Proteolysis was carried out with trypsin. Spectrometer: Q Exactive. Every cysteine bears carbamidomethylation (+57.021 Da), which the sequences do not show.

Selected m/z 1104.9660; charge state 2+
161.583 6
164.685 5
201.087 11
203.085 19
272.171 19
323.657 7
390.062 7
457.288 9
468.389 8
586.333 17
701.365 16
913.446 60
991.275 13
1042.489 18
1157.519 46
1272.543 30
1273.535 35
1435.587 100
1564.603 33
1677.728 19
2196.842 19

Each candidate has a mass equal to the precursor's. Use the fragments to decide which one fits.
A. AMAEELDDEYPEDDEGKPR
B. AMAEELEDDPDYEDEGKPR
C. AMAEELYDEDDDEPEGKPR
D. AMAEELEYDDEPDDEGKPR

D
Matched fragment ions of the b and y series: 7 for A, 7 for B, 7 for C and 11 for D.

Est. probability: 99%
Ion assignments: 201.087 is int AE; 203.085 is b2; 272.171 is y2; 457.288 is y4; 586.333 is y5; 701.365 is y6; 913.446 is y8; 1042.489 is y9; 1157.519 is y10; 1272.543 is y11; 1273.535 is y11 13C; 1435.587 is y12; 1677.728 is y14